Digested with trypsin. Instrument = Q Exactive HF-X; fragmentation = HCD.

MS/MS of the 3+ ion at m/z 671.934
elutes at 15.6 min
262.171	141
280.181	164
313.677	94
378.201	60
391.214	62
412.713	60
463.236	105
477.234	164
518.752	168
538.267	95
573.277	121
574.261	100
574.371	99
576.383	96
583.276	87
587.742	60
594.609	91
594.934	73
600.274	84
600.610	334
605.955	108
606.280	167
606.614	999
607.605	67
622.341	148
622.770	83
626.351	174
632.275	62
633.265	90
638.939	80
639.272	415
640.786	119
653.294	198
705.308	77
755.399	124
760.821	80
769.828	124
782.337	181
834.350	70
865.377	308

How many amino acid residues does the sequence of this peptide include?
The peptide has 15 residues.

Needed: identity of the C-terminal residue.
That is lysine (K).

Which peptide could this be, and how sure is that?
K[Label:2H(4)]R[Label:13C(6)]SEDES[Phospho]ET[Phospho]EDEEEK[Label:2H(4)]
Assignment confidence: 99%

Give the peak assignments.
639.272 precursor-98^3; 865.377 y7-98; 653.294 y5; 782.337 y6; 626.351 b5; 280.181 y2; 477.234 b8-98^2; 262.171 y2-18; 755.399 b6; 538.267 y4; 313.677 b5^2; 391.214 y3-18; 412.713 b7-98^2; 378.201 b6^2